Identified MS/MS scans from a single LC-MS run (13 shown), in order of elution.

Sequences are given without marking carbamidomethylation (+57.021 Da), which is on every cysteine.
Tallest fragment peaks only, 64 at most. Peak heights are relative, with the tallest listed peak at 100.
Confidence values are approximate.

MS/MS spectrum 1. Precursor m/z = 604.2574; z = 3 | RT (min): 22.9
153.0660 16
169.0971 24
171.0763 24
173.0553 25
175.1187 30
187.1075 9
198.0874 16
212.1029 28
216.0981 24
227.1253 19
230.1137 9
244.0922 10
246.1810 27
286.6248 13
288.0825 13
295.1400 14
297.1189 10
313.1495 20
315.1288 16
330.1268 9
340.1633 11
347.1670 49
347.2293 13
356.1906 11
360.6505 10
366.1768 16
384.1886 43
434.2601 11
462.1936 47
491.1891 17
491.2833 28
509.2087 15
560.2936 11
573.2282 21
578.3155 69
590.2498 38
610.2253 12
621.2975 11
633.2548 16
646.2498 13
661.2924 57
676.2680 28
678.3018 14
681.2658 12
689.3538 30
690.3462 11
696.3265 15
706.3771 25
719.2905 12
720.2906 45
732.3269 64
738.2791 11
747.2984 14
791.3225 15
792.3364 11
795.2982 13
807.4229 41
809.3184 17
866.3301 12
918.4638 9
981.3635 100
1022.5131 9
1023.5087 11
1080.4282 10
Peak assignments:
m/z 175.1187: y1 +R
m/z 347.1670: y3 +GD
m/z 295.1400: y5^2 +QN
m/z 366.1768: y7^2 +AA
m/z 173.0553: b2 +GD
m/z 244.0922: b3 +A
m/z 509.2087: b6 +GAH
m/z 681.2658: b8 +GD
m/z 738.2791: b9 +G
m/z 795.2982: b10 +G
m/z 866.3301: b11 +A
m/z 981.3635: b12 +D
m/z 491.1891: b12^2
m/z 1080.4282: b13 +V
m/z 286.6248: y5-17^2
m/z 216.0981: a3
m/z 315.1288: int(DAGA)
Likeliest peptide: GDAGAHGDGGADVAAQNGDR 90%
Mass error: -6.8 ppm
Protein match: Trigger factor (tig, Q1LM61)
Observed mass: 1809.750 Da
Order taken from the database: G1-D2, G4-H6, G7-D8, Q16-N17, G18-D19

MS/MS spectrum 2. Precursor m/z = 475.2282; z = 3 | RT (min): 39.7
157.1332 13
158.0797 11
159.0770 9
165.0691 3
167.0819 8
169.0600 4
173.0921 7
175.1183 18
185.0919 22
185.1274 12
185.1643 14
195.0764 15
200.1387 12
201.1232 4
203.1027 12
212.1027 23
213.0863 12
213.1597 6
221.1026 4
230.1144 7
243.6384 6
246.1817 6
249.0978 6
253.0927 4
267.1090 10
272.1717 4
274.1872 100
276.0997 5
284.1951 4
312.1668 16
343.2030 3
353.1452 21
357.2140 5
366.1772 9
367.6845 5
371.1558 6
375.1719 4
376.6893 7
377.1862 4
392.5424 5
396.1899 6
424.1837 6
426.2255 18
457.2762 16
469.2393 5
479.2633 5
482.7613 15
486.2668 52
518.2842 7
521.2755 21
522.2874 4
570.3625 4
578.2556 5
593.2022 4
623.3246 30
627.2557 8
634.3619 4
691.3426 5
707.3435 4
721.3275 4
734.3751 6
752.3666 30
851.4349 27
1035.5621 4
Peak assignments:
m/z 246.1817: y2 +VK
m/z 521.2755: y4 +M[Oxidation]Q
m/z 634.3619: y5 +L
m/z 627.2557: b5
m/z 357.2140: y3-17
m/z 457.2762: y4-64
m/z 570.3625: y5-64
m/z 200.1387: a2
Likeliest peptide: NIHDM[Oxidation]YLM[Oxidation]QVK 90%
Mass error: -0.6 ppm
Protein match: ABC-type transporter, periplasmic component (Rmet_3518, Q1LHI6)
Observed mass: 1422.663 Da
Order taken from the database: N1-M5, M8-Q9, V10-K11

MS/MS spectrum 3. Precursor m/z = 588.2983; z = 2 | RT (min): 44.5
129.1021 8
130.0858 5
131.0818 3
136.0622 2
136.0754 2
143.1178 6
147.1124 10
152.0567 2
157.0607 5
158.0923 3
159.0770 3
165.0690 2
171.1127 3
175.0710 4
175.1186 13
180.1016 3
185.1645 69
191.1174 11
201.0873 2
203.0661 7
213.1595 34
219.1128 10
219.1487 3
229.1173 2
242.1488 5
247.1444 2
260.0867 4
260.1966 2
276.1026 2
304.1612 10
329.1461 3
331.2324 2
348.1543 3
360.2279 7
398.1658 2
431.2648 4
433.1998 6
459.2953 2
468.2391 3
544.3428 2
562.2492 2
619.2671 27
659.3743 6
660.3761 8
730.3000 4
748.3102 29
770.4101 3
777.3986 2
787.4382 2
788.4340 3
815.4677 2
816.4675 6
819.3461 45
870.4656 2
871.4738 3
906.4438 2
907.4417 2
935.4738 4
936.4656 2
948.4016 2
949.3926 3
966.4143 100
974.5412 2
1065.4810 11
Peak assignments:
m/z 147.1124: y1 +K
m/z 360.2279: y3 +NV
m/z 431.2648: y4 +A
m/z 544.3428: y5 +L
m/z 659.3743: y6 +D
m/z 815.4677: y8 +GV
m/z 203.0661: b2 +SD
m/z 260.0867: b3 +G
m/z 129.1021: y1-18
m/z 130.0858: y1-17
m/z 175.0710: a2
Likeliest peptide: SDGTGVDLANVK 90%
Mass error: -0.8 ppm
Protein match: Electron transfer flavoprotein subunit beta (etfB, Q1LQF3)
Observed mass: 1174.582 Da
Order taken from the database: S1-D2, G5-V6, N10-V11

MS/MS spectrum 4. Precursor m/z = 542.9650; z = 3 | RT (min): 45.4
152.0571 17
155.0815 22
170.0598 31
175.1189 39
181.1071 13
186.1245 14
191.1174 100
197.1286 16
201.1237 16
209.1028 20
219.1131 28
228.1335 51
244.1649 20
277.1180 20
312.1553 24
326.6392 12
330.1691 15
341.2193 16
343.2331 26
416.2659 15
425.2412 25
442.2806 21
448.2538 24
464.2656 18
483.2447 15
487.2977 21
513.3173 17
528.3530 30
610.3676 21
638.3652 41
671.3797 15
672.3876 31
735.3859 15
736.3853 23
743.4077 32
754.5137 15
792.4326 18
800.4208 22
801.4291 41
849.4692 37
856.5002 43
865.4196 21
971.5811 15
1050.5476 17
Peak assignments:
m/z 175.1189: y1 +R
m/z 483.2447: y4 +HGN
m/z 849.4692: y8
m/z 425.2412: y8^2
m/z 1050.5476: y11 +GGS
m/z 209.1028: b2 +HA
m/z 464.2656: b5 +AAL
m/z 735.3859: y7-17
m/z 181.1071: a2
Likeliest peptide: HAAALIGGSPGVLHGNR 90%
Mass error: -1.1 ppm
Protein match: Tryptophan synthase beta chain (trpB, Q1LKI2)
Observed mass: 1625.873 Da
Order taken from the database: H1-A2, A3-L5, G7-S9, P10-L13, H14-N16
Likely co-fragmented peptide: VQLQQALQR, 2+, precursor 542.32. Ions: b2 228.1335, b3 341.2193, y3 416.2659, y4 487.2977, y7 856.5002

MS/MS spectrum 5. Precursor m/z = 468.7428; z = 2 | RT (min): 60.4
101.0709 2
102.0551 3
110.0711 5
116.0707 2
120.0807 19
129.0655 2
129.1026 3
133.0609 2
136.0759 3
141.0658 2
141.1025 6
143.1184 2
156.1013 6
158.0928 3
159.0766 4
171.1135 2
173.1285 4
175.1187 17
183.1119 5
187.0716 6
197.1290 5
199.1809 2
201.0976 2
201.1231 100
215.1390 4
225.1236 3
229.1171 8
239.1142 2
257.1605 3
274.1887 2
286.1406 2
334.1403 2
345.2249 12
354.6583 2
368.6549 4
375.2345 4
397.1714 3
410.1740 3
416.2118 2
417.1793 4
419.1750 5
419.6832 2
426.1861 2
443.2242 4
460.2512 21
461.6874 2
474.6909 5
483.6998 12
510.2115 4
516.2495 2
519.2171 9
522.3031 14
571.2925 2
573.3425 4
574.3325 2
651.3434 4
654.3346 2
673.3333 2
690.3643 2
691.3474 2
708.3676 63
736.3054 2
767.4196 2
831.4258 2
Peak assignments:
m/z 175.1187: y1 +R
m/z 274.1887: y2 +V
m/z 375.2345: y3 +T
m/z 522.3031: y4 +F
m/z 651.3434: y5 +E
m/z 708.3676: y6 +G
m/z 229.1171: b2 +DI
m/z 286.1406: b3 +G
m/z 158.0928: y1-17
m/z 257.1605: y2-17
m/z 690.3643: y6-18
m/z 691.3474: y6-17
m/z 397.1714: b4-18
m/z 201.1231: a2
m/z 143.1184: int(IG-28)
m/z 159.0766: int(GE-28)
m/z 171.1135: int(IG)
m/z 187.0716: int(GE)
m/z 334.1403: int(GEF)
m/z 102.0551: imm(E)
m/z 120.0807: imm(F)
Likeliest peptide: DIGEFTVR 99%
Mass error: -0.2 ppm
Protein match: Pirin family protein (Rmet_0273, Q1LRR7)
Observed mass: 935.471 Da
Order taken from the database: D1-I2

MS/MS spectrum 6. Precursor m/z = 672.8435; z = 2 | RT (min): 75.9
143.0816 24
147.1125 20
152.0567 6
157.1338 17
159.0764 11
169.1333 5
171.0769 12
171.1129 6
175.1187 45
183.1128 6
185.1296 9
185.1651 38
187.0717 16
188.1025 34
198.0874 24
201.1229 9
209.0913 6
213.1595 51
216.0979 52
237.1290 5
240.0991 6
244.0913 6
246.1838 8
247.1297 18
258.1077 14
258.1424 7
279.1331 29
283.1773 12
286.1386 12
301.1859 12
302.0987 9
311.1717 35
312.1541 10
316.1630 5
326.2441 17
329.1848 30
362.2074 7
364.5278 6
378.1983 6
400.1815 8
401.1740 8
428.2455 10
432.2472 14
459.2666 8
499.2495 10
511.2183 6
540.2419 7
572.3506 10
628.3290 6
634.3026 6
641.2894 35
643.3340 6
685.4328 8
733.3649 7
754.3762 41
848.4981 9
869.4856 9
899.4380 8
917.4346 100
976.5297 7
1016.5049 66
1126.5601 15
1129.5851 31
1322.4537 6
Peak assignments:
m/z 175.1187: y1 +R
m/z 540.2419: y4 +YSD
m/z 641.2894: y5 +T
m/z 754.3762: y6 +L
m/z 917.4346: y7 +Y
m/z 1016.5049: y8 +V
m/z 1129.5851: y9 +L
m/z 216.0979: b2 +NT
m/z 329.1848: b3 +L
m/z 428.2455: b4 +V
m/z 198.0874: b2-18
m/z 311.1717: b3-18
m/z 312.1541: b3-17
m/z 188.1025: a2
m/z 301.1859: a3
m/z 185.1651: int(LV-28)
m/z 213.1595: int(LV)
Likeliest peptide: NTLVYLTYSDR 99%
Mass error: +0.2 ppm
Protein match: CREA signal peptide protein (Rmet_4747, Q1LE17)
Observed mass: 1343.672 Da
Order taken from the database: N1-T2, Y8-D10

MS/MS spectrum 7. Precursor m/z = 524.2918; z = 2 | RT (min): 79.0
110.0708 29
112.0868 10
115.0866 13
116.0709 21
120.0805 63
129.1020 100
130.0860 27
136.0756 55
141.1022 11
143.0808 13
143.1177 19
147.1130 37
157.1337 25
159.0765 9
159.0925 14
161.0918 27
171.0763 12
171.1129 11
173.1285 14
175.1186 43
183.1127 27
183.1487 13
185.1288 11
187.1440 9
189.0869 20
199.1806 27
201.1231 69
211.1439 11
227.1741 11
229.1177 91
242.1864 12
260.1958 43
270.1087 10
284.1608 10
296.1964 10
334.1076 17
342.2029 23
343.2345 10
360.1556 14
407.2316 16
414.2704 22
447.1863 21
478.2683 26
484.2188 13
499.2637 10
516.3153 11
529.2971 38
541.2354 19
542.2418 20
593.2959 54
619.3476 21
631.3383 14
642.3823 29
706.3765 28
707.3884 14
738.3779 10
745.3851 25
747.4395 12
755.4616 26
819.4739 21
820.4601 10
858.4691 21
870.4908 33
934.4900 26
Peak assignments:
m/z 147.1130: y1 +K
m/z 260.1958: y2 +I
m/z 407.2316: y3 +M[Oxidation]
m/z 478.2683: y4 +A
m/z 593.2959: y5 +D
m/z 706.3765: y6 +I
m/z 934.4900: y8 +DL
m/z 229.1177: b2 +ID
m/z 342.2029: b3 +L
m/z 129.1020: y1-18
m/z 130.0860: y1-17
m/z 242.1864: y2-18
m/z 343.2345: y3-64
m/z 414.2704: y4-64
m/z 529.2971: y5-64
m/z 642.3823: y6-64
m/z 755.4616: y7-64
m/z 870.4908: y8-64
m/z 201.1231: a2
m/z 334.1076: int(DAM[Oxidation])
Likeliest peptide: IDLIDAM[Oxidation]IK 99%
Mass error: +0.8 ppm
Protein match: Dihydroxy-acid dehydratase (ilvD, Q1LEH9)
Observed mass: 1046.569 Da
Order taken from the database: none

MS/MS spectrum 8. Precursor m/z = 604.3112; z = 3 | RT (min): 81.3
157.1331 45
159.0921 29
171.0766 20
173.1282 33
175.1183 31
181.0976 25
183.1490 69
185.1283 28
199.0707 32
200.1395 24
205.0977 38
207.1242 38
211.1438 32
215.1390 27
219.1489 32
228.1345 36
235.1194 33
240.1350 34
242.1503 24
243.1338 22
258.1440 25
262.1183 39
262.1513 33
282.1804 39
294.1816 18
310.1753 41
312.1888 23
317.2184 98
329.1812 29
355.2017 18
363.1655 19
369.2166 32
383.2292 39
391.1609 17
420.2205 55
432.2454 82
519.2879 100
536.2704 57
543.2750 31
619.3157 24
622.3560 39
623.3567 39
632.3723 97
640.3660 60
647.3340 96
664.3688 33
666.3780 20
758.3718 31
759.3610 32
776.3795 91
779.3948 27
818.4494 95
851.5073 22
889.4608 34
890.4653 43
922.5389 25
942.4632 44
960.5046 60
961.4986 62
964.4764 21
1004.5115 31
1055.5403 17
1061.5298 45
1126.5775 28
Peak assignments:
m/z 310.1753: y2 +YK
m/z 536.2704: y4 +PE
m/z 664.3688: y5 +K
m/z 779.3948: y6 +D
m/z 942.4632: y7 +Y
m/z 1055.5403: y8 +L
m/z 1126.5775: y9 +A
m/z 647.3340: y5-17
m/z 619.3157: y10-17^2
m/z 199.0707: b2-18
Likeliest peptide: ESLNLQALYDKPEYK 99%
Mass error: -1.7 ppm
Protein match: Phosphomethylpyrimidine synthase (thiC, Q1LS28)
Observed mass: 1809.912 Da
Order taken from the database: E1-Q6, P12-E13, Y14-K15
Likely co-fragmented peptide: FGGEWLVSSAR, 2+, precursor 604.81. Ions: y1 175.1183, b2 205.0977, b3 262.1183, b4 391.1609, y4 420.2205, y5 519.2879, y6 632.3723, y7 818.4494, y9 1004.5115, y10 1061.5298

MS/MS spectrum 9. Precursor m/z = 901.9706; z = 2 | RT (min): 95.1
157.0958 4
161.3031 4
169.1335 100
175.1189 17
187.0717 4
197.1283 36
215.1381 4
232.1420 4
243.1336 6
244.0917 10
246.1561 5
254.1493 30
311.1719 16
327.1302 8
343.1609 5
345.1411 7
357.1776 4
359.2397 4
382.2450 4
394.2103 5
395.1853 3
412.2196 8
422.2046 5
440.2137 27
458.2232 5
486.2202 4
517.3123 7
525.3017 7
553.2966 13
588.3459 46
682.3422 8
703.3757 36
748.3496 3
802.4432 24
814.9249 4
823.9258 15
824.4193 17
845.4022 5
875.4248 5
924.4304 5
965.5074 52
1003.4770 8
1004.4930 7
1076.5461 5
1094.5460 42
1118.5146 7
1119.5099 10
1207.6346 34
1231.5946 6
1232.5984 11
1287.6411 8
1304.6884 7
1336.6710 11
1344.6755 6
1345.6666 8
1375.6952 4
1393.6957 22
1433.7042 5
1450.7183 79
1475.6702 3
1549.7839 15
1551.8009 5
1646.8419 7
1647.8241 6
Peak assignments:
m/z 175.1189: y1 +R
m/z 246.1561: y2 +A
m/z 359.2397: y3 +I
m/z 517.3123: y5 +GT
m/z 588.3459: y6 +A
m/z 703.3757: y7 +D
m/z 802.4432: y8 +V
m/z 965.5074: y9 +Y
m/z 1094.5460: y10 +E
m/z 1207.6346: y11 +L
m/z 1336.6710: y12 +E
m/z 1393.6957: y13 +G
m/z 1450.7183: y14 +G
m/z 1549.7839: y15 +V
m/z 1646.8419: y16 +P
m/z 823.9258: y16^2
m/z 157.0958: b2 +GV
m/z 254.1493: b3 +P
m/z 1076.5461: y10-18
m/z 1375.6952: y13-18
m/z 1433.7042: y14-17
m/z 814.9249: y16-18^2
m/z 169.1335: int(VP-28)
m/z 187.0717: int(GE)
m/z 197.1283: int(VP)
m/z 215.1381: int(TI)
m/z 243.1336: int(EL)
m/z 311.1719: int(PVGG)
m/z 343.1609: int(VGGE)
m/z 357.1776: int(GGEL)
m/z 440.2137: int(PVGGE)
m/z 553.2966: int(PVGGEL)
Likeliest peptide: GVPVGGELEYVDAGTIAR 99%
Mass error: +3.1 ppm
Protein match: Recombination protein RecR (recR, Q1LLH0)
Observed mass: 1801.927 Da
Order taken from the database: G1-V2, G14-T15
Likely co-fragmented peptide: ENTIIIDGAGDASAIEGR, 2+, precursor 901.45. Ions: y2 232.1420, b2 244.0917, b3 345.1411, b4 458.2232, y9 875.4248, y11 1003.4770, y12 1118.5146, y13 1231.5946, y14 1344.6755

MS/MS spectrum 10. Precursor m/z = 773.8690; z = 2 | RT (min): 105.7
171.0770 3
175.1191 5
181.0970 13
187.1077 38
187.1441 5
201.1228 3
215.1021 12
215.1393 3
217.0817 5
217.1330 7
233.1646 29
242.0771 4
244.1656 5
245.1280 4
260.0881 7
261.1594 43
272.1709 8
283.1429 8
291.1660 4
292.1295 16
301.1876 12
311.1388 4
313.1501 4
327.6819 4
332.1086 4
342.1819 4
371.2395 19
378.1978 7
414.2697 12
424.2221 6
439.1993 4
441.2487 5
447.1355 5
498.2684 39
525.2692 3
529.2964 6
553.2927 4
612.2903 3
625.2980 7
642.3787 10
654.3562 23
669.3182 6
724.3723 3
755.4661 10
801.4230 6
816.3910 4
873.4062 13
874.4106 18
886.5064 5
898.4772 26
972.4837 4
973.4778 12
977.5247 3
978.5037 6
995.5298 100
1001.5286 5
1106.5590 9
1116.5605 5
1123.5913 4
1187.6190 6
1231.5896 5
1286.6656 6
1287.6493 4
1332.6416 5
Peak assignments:
m/z 244.1656: y2 +PK
m/z 301.1876: y3 +G
m/z 414.2697: y4 +I
m/z 529.2964: y5 +D
m/z 642.3787: y6 +L
m/z 755.4661: y7 +I
m/z 886.5064: y8 +M
m/z 1001.5286: y9 +D
m/z 1116.5605: y10 +D
m/z 1231.5896: y11 +D
m/z 1332.6416: y12 +T
m/z 215.1021: b2 +DV
m/z 187.1077: a2
Likeliest peptide: DVTDDDMILDIGPK 99%
Mass error: +0.1 ppm
Protein match: Phosphoglycerate kinase (pgk2, Q1LR39)
Observed mass: 1545.723 Da
Order taken from the database: D1-V2, P13-K14
Likely co-fragmented peptide: GDSVTLVGFGSFSSGK, 2+, precursor 772.88. Ions: b3 260.0881, y3 291.1660, y4 378.1978, y5 525.2692, y7 669.3182, y8 816.3910, y9 873.4062, y10 972.4837

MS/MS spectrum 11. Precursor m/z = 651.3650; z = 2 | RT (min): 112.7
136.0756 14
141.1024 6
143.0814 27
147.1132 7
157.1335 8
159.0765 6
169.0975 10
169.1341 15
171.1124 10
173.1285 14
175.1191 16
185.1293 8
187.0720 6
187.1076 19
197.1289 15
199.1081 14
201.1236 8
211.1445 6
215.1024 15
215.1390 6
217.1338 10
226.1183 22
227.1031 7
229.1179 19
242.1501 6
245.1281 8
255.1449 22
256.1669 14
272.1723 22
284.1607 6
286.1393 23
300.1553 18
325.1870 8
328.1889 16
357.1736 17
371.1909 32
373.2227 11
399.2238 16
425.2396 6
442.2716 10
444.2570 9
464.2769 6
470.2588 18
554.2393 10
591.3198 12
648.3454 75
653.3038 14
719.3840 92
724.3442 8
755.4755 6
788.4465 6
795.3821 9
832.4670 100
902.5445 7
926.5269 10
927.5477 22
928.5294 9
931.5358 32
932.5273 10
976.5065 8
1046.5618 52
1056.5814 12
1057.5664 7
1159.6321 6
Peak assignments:
m/z 175.1191: y1 +R
m/z 272.1723: y2 +P
m/z 373.2227: y3 +T
m/z 444.2570: y4 +A
m/z 591.3198: y5 +F
m/z 648.3454: y6 +G
m/z 719.3840: y7 +A
m/z 832.4670: y8 +L
m/z 931.5358: y9 +V
m/z 1046.5618: y10 +D
m/z 143.0814: b2 +AA
m/z 256.1669: b3 +I
m/z 371.1909: b4 +D
m/z 470.2588: b5 +V
m/z 255.1449: y2-17
m/z 157.1335: int(AI-28)
m/z 171.1124: int(TP-28)
m/z 185.1293: int(AI)
m/z 187.1076: int(DV-28)
m/z 199.1081: int(TP)
m/z 201.1236: int(ID-28)
m/z 215.1024: int(DV)
m/z 229.1179: int(ID)
m/z 242.1501: int(LAG)
m/z 300.1553: int(AID)
m/z 328.1889: int(IDV)
m/z 399.2238: int(AIDV)
Likeliest peptide: AAIDVLAGFATPR 99%
Mass error: +1.2 ppm
Protein match: UDP-N-acetylmuramoyl-tripeptide--D-alanyl-D-alanine ligase (murF, Q1LIM2)
Observed mass: 1300.715 Da
Order taken from the database: none

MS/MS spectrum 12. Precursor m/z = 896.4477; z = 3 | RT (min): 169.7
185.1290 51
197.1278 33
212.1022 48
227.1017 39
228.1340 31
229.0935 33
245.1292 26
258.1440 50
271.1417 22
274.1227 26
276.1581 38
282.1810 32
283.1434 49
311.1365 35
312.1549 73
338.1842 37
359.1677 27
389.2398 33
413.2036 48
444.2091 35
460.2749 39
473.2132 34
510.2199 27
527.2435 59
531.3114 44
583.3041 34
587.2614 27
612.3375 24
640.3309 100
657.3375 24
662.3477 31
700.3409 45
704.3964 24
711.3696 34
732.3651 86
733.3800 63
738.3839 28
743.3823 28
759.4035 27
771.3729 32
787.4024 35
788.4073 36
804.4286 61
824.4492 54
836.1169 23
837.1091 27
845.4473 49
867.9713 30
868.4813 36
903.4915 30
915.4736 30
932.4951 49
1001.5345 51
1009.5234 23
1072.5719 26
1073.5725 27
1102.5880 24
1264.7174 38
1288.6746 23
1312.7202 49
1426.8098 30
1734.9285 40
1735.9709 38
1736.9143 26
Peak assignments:
m/z 732.3651: y6
m/z 845.4473: y7 +L
m/z 1001.5345: y9 +GV
m/z 1072.5719: y10 +A
m/z 311.1365: b2 +FY
m/z 283.1434: a2
m/z 1073.5725: y10 iso1
Likeliest peptide: FYVTEDDFVVLASEAGVLPFPESR 90%
Mass error: +1.7 ppm
Protein match: Glutamate synthase [NADPH] large chain (gltB, Q1LI91)
Observed mass: 2686.321 Da
Order taken from the database: F1-Y2, V3-E14, G16-V17, P19-R24

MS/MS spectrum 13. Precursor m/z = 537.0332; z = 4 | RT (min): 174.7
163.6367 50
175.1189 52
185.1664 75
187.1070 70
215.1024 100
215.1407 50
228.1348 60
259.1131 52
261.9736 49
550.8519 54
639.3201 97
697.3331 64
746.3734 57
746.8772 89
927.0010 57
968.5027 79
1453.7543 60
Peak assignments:
m/z 175.1189: y1 +R
m/z 968.5027: y9
m/z 639.3201: y12^2 +TAH
m/z 746.3734: y14^2 +VD
m/z 228.1348: b3 +AGV
m/z 746.8772: y14^2 iso1
Likeliest peptide: AGVDVIVVDTAHGHSQGVLDR 90%
Mass error: +2.9 ppm
Protein match: Inosine-5'-monophosphate dehydrogenase (guaB, Q1LND2)
Observed mass: 2144.104 Da
Order taken from the database: A1-V3, D4-V7, V8-D9, T10-H12, G13-D20

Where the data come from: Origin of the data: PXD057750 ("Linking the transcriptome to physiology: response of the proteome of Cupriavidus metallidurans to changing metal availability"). The specimen is from Cupriavidus metallidurans CH34. Digestion protease: trypsin. The measurements used Orbitrap Exploris 480 as the mass spectrometer and HCD for fragmentation.